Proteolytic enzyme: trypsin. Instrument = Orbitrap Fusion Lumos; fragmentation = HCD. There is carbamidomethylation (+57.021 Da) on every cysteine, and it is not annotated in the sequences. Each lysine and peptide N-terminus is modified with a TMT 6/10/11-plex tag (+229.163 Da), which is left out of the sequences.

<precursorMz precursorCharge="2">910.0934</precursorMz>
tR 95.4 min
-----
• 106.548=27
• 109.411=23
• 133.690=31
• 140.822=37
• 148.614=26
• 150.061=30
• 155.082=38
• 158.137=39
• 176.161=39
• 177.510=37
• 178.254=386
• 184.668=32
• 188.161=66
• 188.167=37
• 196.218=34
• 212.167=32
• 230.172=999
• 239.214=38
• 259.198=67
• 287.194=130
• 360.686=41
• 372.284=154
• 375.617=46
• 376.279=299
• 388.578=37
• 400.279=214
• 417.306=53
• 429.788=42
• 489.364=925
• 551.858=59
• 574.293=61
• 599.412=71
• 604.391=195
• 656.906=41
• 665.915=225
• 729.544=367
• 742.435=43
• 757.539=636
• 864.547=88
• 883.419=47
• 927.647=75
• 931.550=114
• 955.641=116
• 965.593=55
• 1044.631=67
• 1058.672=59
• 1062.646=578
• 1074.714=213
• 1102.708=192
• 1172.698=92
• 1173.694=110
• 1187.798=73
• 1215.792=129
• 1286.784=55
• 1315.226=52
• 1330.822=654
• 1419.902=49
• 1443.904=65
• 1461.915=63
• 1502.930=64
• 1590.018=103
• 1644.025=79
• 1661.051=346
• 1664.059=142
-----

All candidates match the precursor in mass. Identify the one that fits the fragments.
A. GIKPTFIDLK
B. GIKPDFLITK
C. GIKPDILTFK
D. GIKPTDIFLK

A, which is GIKPTFIDLK. b and y ions matched in the spectrum: 17 for A, 8 for B, 8 for C and 13 for D.

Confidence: 99%
Annotation: tag ion at 230.172, a1 at 259.198, b1 at 287.194, a2 at 372.284, y1 at 376.279, b2 at 400.279, y2 at 489.364, b6++ at 551.858, int PTFID at 574.293, y3 at 604.391, b8-H2O++ at 656.906, b8++ at 665.915, a3 at 729.544, b3 at 757.539, y5 at 864.547, a5 at 927.647, b5 at 955.641, y6 at 965.593, y7-H2O at 1044.631, y7 at 1062.646, a6 at 1074.714, b6 at 1102.708, a7 at 1187.798, b7 at 1215.792, b8 at 1330.822, y8 at 1419.902, b9 at 1443.904